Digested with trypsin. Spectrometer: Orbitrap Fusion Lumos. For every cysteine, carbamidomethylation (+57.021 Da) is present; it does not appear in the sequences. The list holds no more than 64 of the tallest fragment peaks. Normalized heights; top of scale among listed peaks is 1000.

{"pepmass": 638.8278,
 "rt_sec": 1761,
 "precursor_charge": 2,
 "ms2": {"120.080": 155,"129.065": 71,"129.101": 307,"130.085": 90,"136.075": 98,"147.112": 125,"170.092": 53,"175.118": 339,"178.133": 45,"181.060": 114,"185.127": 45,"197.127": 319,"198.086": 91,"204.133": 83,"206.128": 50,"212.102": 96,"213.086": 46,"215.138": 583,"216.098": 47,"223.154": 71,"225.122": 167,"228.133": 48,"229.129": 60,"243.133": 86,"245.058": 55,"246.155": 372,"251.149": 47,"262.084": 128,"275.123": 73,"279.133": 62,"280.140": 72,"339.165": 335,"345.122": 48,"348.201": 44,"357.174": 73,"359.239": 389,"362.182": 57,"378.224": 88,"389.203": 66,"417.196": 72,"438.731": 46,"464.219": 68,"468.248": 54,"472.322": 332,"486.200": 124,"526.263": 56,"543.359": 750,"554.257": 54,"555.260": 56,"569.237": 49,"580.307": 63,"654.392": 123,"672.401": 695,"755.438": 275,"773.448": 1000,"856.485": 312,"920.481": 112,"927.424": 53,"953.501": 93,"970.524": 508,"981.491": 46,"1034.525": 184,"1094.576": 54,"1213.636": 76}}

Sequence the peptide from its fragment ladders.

Precursor m/z 638.8278 at 2+ works out to 1275.641 Da neutral mass.

We read the y series from the C-terminus, starting from water plus a proton (19.018):
y1 175.118: +156.100 = R
y2 246.155: +71.037 = A
y3 359.239: +113.084 = L/I
y4 472.322: +113.083 = L/I
y5 543.359: +71.037 = A
y6 672.401: +129.042 = E
y7 773.448: +101.047 = T
y8 920.481: +147.033 = M(+15.99)
y9 1034.525: +114.044 = N
Delta mass, final y ion to intact peptide (MH+): 242.12 = a gap (could be E + L/I, or K + N, in either order)

b-ion series, N-terminus onward, starting at 1.007 (a proton):
b2 243.133: +242.126 = a gap (could be E + L/I, or K + N, in either order)
b3 357.174: +114.041 = N

The steps fix [242.126 Da]NM(+15.99)TEALLAR, where a mass stands for residues that they leave open. Any L could be I.

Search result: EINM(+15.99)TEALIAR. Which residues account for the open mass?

- EI: calculated 242.127, observed 242.126
Calculated mass 1275.649 Da; observed 1275.641 Da.

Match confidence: 0.99
Assigned peaks:
mz,ion
773.448,y7
543.359,y5
672.401,y6
215.138,a2
970.524,y9-64
359.239,y3
246.155,y2
175.118,y1
339.165,b3-18
472.322,y4
856.485,y8-64
755.438,y7-18
1034.525,y9
225.122,b2-18
262.084,int(NM(+15.99))
486.200,b4-18
654.392,y6-18
920.481,y8
378.224,y7-18^2
243.133,b2
357.174,b3
229.129,y2-17
228.133,int(IN)
185.127,int(AL)